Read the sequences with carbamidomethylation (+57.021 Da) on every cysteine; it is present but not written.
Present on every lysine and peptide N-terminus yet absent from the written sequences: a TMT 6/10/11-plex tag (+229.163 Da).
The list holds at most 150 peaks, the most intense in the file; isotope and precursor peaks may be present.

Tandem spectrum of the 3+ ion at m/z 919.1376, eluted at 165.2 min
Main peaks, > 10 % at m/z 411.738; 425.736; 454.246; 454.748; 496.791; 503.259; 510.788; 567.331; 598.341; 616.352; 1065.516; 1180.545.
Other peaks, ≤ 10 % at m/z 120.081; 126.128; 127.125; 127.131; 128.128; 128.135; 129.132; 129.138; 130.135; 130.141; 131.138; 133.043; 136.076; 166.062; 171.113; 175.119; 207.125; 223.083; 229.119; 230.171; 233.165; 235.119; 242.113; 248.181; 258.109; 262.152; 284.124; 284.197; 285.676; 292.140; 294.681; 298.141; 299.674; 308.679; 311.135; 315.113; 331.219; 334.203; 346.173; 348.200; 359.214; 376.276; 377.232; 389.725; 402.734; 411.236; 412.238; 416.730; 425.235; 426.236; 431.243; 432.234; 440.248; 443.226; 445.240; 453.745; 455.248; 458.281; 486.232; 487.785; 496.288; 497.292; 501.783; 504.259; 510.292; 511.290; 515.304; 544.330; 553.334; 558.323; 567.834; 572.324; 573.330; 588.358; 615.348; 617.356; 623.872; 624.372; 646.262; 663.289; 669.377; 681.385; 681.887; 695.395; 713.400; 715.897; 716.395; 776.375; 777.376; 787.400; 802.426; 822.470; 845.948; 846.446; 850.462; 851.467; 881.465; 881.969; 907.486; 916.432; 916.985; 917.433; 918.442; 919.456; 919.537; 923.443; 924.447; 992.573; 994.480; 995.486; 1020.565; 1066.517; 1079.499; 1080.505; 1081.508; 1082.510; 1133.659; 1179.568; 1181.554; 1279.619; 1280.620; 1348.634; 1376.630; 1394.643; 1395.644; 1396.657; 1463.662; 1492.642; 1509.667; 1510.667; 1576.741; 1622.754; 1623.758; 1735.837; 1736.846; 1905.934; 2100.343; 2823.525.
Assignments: 175.119 is y1 +R | 262.152 is y2 +S | 503.259 is y5 +PGS | 663.289 is y6 +C | 776.375 is y7 +I | 923.443 is y8 +F | 994.480 is y9 +A | 1065.516 is y10 +A | 1180.545 is y11 +D | 1279.619 is y12 +V | 1394.643 is y13 +S[Formyl] | 1509.667 is y14 +D | 1622.754 is y15 +L | 1735.837 is y16 +I | 1905.934 is y18 +GI | 359.214 is b1 +E | 458.281 is b2 +V | 515.304 is b3 +G | 616.352 is b4 +T | 713.400 is b5 +P | 850.462 is b6 +H | 425.736 is b6²⁺ | 907.486 is b7 +G | 454.246 is b7²⁺ | 1020.565 is b8 +I | 510.788 is b8²⁺ | 1133.659 is b9 +I | 567.331 is b9²⁺ | 623.872 is b10²⁺ +L | 681.385 is b11²⁺ +D | 845.948 is b14²⁺ +S[Formyl]VD | 881.465 is b15²⁺ +A | 916.985 is b16²⁺ +A | 486.232 is y5-NH3 | 646.262 is y6-NH3 | 1376.630 is y13-H2O | 1492.642 is y14-NH3 | 598.341 is b4-H2O | 695.395 is b5-H2O | 416.730 is b6-H2O²⁺ | 445.240 is b7-H2O²⁺ | 501.783 is b8-H2O²⁺ | 558.323 is b9-H2O²⁺ | 331.219 is a1 | 588.358 is a4 | 822.470 is a6 | 992.573 is a8 | 171.113 is internal GI | 207.125 is internal PH-CO | 229.119 is internal LD | 235.119 is internal PH | 242.113 is internal PGS | 258.109 is internal DAA | 284.197 is internal GII | 292.140 is internal PHG | 315.113 is internal CPG | 120.081 is immonium F | 133.043 is immonium C(cam) | 230.171 is tag ion | 126.128 is tag reporter | 127.125 is tag reporter | 127.131 is tag reporter | 128.128 is tag reporter | 128.135 is tag reporter | 129.132 is tag reporter | 129.138 is tag reporter | 130.135 is tag reporter | 130.141 is tag reporter | 131.138 is tag reporter | 426.236 is b6²⁺ M+1 | 454.748 is b7²⁺ M+1 | 455.248 is b7²⁺ M+2 | 504.259 is y5 M+1 | 511.290 is b8²⁺ M+1 | 567.834 is b9²⁺ M+1 | 617.356 is b4 M+1 | 624.372 is b10²⁺ M+1 | 681.887 is b11²⁺ M+1 | 777.376 is y7 M+1 | 846.446 is b14²⁺ M+1 | 851.467 is b6 M+1 | 881.969 is b15²⁺ M+1 | 924.447 is y8 M+1 | 995.486 is y9 M+1 | 1066.517 is y10 M+1 | 1181.554 is y11 M+1 | 1280.620 is y12 M+1 | 1395.644 is y13 M+1 | 1396.657 is y13 M+2 | 1510.667 is y14 M+1 | 1623.758 is y15 M+1 | 1736.846 is y16 M+1
Proposed peptide: EVGTPHGIILDS[Formyl]VDAAFICPGSSR, very likely
Mods: formylation on S12
Chemical formula: C117[13C]4H192N31[15N]O39S
Theoretical neutral mass: 2754.3850 Da
Matched intensity: 79%
Backbone bonds with an ion: 21 of 23
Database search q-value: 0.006
Protein match: Hemopexin (HPX, P02790)
Position in protein: 348-371
Organism: Homo sapiens
Precursor neutral mass: 2754.391 Da
Residues whose order the peaks leave open: P20-S22

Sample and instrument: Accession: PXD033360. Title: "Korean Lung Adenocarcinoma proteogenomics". The biological material was derived from Homo sapiens. Sample conditions: material: lung tissue; clinical group: never-smoker lung adenocarcinoma without EGFR or ALK alteration; extract: tryptic peptides, high-pH reversed-phase fraction, global proteome; fraction: 16. Protease: trypsin. Peptides were fragmented with HCD and the spectra were recorded on Q Exactive.